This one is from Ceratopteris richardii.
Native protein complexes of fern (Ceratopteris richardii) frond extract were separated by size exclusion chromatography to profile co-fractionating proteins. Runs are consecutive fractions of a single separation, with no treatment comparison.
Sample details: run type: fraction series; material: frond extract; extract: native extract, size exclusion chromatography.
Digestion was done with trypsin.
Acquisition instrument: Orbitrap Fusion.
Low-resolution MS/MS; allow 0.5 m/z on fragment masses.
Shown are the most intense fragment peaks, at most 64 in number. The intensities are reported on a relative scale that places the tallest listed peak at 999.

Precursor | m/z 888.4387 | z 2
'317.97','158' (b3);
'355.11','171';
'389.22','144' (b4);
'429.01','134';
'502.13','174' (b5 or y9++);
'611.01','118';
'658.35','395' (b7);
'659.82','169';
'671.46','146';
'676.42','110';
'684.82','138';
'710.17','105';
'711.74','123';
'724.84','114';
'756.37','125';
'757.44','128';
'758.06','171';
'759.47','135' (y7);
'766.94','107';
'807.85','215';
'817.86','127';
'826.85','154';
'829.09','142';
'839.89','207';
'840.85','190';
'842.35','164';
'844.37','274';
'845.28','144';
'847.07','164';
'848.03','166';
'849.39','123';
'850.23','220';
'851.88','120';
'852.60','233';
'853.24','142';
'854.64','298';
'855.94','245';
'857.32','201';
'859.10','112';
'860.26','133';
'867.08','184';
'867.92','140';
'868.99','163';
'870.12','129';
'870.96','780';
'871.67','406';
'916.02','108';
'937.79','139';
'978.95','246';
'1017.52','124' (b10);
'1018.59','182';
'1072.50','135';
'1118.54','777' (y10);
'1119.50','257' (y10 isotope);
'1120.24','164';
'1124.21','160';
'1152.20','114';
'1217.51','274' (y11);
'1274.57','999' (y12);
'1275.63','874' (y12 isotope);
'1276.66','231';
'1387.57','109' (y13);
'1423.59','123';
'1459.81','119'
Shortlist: {"AVM[+15.9949]AIGVDDEPTETALK": 0.90}
Modifications: oxidation on M3
Chemical formula: C75H126N18O29S
Monoisotopic mass: 1774.8659 Da
Explained intensity: 33%
Bonds covered: 6 of 16
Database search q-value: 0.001
Organism: Ceratopteris richardii
Precursor neutral mass: 1774.863 Da
Order not shown by the fragments: A1-M3, D8-E10, P11-K17